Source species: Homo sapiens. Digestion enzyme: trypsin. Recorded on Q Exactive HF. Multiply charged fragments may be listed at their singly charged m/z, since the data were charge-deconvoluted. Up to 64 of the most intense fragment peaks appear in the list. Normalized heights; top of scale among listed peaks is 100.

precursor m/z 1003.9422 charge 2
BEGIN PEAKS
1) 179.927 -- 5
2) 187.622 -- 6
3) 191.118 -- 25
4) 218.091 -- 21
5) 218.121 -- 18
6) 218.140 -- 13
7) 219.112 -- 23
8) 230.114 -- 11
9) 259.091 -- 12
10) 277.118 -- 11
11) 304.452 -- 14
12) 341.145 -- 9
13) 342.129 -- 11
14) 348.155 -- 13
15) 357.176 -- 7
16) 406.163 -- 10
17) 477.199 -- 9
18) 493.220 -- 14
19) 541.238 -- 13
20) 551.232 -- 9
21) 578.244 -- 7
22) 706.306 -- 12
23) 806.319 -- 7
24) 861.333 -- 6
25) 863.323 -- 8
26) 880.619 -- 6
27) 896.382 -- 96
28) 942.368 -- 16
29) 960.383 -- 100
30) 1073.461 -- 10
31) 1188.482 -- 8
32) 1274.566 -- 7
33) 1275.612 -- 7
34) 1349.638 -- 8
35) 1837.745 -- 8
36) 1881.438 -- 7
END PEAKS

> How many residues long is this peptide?
20 residues.

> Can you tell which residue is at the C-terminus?
Methionine (M)

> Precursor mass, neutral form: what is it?
Computed: 2005.870 Da. Method: (m/z − 1.00728) × 2.

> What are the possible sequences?
AFEETQIDIPGGGSHGGSTM[Oxidation], probable

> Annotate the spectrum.
806.319 y9 | 863.323 y10 | 960.383 y11 | 1073.461 y12 | 1188.482 y13 | 219.112 b2 | 348.155 b3 | 477.199 b4 | 578.244 b5 | 706.306 b6 | 541.238 y6-64 | 896.382 y11-64 | 942.368 y11-18 | 191.118 a2 | 230.114 int TQ | 259.091 int EE | 277.118 int FE | 357.176 int QID | 406.163 int FEE

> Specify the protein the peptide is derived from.
Plectin (PLEC, Q15149), residues 3703 to 3722.